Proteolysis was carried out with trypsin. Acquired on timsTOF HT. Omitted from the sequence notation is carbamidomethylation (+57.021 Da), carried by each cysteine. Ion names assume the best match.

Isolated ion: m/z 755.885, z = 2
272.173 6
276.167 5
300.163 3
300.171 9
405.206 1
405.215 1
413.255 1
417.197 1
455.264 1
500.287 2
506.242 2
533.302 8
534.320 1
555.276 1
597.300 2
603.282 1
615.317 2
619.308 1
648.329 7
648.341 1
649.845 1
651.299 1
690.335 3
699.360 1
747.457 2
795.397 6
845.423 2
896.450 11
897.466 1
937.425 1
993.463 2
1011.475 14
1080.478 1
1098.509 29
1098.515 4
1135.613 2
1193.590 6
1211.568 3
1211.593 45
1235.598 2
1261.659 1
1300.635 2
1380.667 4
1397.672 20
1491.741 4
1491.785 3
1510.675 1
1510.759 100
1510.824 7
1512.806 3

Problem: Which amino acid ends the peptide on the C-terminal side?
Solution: R, that is, arginine.

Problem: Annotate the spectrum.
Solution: 276.167: y2, 405.206: y3, 533.302: y4, 648.329: y5, 795.397: y6, 896.450: y7, 1011.475: y8, 506.242: y8²⁺, 1098.509: y9, 1211.593: y10, 1397.672: y11, 300.171: b2, 413.255: b3, 500.287: b4, 615.317: b5, 1235.598: b10, 993.463: y8-H2O, 1193.590: y10-H2O, 690.335: y11-H2O²⁺, 597.300: b5-H2O, 845.423: b7-H2O, 272.173: a2, 1510.759: precursor, 417.197: internal LSDT

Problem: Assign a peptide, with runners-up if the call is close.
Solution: LWLSDTFDKETR
Reliability: near certain